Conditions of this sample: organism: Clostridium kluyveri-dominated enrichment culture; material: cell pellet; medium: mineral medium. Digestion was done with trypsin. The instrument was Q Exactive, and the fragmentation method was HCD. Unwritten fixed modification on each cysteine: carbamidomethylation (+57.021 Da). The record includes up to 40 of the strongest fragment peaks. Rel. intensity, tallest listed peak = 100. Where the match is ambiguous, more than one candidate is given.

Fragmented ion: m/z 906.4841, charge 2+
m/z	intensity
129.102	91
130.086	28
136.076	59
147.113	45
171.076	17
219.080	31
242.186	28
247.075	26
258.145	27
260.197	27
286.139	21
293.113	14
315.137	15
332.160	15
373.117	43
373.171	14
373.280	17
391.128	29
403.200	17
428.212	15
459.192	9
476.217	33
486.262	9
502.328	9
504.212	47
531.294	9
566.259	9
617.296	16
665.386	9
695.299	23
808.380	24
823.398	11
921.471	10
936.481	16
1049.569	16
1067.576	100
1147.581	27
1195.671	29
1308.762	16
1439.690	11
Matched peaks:
1067.576	y9
129.102	y1-H2O
136.076	immonium Y
504.212	b5
147.113	y1
373.117	b4-H2O
476.217	a5
219.080	a2
1195.671	y10
391.128	b4
242.186	y2-H2O
130.086	y1-NH3
258.145	internal-SGL
260.197	y2
1147.581	b11
247.075	b2
695.299	internal-PYAAYE
373.280	y3
403.200	internal-PYAA
617.296	b6
1049.569	y9-H2O
1308.762	y11
332.160	internal-PYA
293.113	internal-YE
1439.690	b13
502.328	y4
566.259	internal-PYAAY
665.386	y5
Possible identities:
1. DMSGLLKPYAAYELIK	firm
Chemical formula: C84H134N18O24S; Monoisotopic mass: 1810.9539 Da; Precursor error: -0.1 ppm; Intensity explained: 83%; Cleavages seen: 10 of 15; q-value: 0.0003; Measured neutral mass: 1810.954 Da; Residues the ladder does not order: D1-M2, S3-G4, P8-A11